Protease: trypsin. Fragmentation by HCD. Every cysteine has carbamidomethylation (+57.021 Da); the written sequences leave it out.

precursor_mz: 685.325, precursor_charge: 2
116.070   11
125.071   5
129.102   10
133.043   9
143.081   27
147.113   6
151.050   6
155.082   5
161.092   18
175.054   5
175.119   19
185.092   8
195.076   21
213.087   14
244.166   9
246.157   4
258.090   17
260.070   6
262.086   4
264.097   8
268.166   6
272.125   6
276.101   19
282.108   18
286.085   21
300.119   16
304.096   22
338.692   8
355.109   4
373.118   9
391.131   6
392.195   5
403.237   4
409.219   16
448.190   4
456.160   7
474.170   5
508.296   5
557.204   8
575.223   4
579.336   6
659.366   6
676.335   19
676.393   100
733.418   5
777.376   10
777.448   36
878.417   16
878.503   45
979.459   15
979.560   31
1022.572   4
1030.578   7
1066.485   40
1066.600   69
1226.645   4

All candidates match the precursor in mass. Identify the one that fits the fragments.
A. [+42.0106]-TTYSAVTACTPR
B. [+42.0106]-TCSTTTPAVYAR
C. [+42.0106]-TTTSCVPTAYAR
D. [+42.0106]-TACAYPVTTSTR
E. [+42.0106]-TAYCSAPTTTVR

Option B. Matched b and y ions per candidate: 1 for A, 6 for B, 3 for C, 1 for D and 1 for E.

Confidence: 99%
Peak labels: 116.070 is a1, 133.043 is imm. C(cam), 175.119 is y1, 246.157 is y2, 276.101 is a2, 286.085 is b2-18, 304.096 is b2, 338.692 is y6^2, 373.118 is b3-18, 391.131 is b3, 392.195 is y3-17, 409.219 is y3, 474.170 is b4-18